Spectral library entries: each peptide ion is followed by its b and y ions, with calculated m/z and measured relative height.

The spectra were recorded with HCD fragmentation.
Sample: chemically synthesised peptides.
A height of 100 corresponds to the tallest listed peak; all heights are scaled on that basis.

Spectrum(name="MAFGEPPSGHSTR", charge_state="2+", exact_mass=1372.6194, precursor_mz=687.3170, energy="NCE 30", mzs=[175.119,203.085,350.153,363.199,371.186,407.175,419.712,536.217,557.279,586.278,741.364,838.417,967.459,1024.481,1171.549], intensities=[4,13,5,2,9,5,61,2,2,6,14,100,5,16,6], label=["y1","b2","b3","y3","y7²⁺","b4","y8²⁺","b5","y5","y11²⁺","y7","y8","y9","y10","y11"])

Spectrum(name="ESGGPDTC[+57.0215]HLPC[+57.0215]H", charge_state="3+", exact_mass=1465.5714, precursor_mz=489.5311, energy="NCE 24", mzs=[156.077,217.082,263.626,316.107,332.155,412.171,413.160,462.694,520.208,526.244,568.734,597.245,625.756,663.303,669.272,823.334,924.381,1039.408], intensities=[8,3,1,1,2,7,16,19,19,3,100,24,54,3,10,1,2,1], label=["y1","b2","y4²⁺","y2","y5²⁺","y6²⁺","y3","y7²⁺","y8²⁺","y4","y9²⁺","y10²⁺","y11²⁺","y5","y12²⁺","y6","y7","y8"])

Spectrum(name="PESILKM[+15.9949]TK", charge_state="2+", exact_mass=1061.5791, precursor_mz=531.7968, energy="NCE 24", mzs=[147.113,227.103,248.160,314.135,395.196,418.749,427.219,483.270,523.291,540.303,636.375,668.398,749.459,836.491,916.481,965.534], intensities=[9,83,5,19,13,33,15,25,65,6,30,5,14,100,4,28], label=["y1","b2","y2","b3","y3","y7²⁺","b4","y8²⁺","y4","b5","y5","b6","y6","y7","b8","y8"])

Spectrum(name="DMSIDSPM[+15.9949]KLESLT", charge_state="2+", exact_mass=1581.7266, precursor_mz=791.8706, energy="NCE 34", mzs=[120.066,233.150,247.075,320.182,334.107,467.749,511.220,562.218,567.762,649.250,690.403,893.338,934.491,1134.517,1136.550,1263.560,1350.592], intensities=[32,33,95,3,100,4,4,10,4,7,11,5,19,13,9,13,9], label=["y1","y2","b2","y3","b3","y8²⁺","b9²⁺","b5","b10²⁺","b6","y6","b8","y8","b10","y10","b11","b12"])

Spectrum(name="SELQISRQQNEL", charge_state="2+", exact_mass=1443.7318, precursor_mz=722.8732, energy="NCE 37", mzs=[132.102,217.082,261.145,330.166,375.187,458.225,571.309,787.406,814.442,874.438,942.500,987.522,1070.559,1115.580,1184.602,1228.664], intensities=[5,100,1,24,1,13,4,13,13,77,8,66,12,39,8,14], label=["y1","b2","y2","b3","y3","b4","b5","y6","b7","y7","b8","y8","b9","y9","b10","y10"])

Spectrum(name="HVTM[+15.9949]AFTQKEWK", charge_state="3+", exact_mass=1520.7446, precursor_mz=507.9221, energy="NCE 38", mzs=[147.113,237.135,243.112,278.631,333.192,338.182,402.689,410.222,462.235,483.756,485.218,556.255,590.330,595.287,703.323,718.388,804.371,819.436,932.429,966.504,1037.542], intensities=[41,100,25,3,65,42,5,3,22,2,52,86,32,3,9,14,3,43,3,6,12], label=["y1","b2","b4²⁺","b5²⁺","y2","b3","b7²⁺","y6²⁺","y3","y7²⁺","b4","b5","y4","b10²⁺","b6","y5","b7","y6","b8","y7","y8"])

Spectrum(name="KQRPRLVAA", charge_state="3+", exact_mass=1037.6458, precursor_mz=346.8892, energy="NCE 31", mzs=[161.092,333.712,390.254,391.753,439.788,455.783,475.306,626.398], intensities=[33,46,33,10,34,100,13,18], label=["y2","b5²⁺","b6²⁺","y7²⁺","b7²⁺","y8²⁺","b8²⁺","y6"])

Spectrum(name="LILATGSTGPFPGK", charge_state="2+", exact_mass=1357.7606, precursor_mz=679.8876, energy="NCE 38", mzs=[147.113,204.134,227.175,301.187,340.259,411.297,448.255,545.308,602.330,703.377,790.409,847.431,948.479,1019.516,1132.600], intensities=[17,15,92,100,18,4,4,18,25,14,9,26,26,22,21], label=["y1","y2","b2","y3","b3","b4","y4","y5","y6","y7","y8","y9","y10","y11","y12"])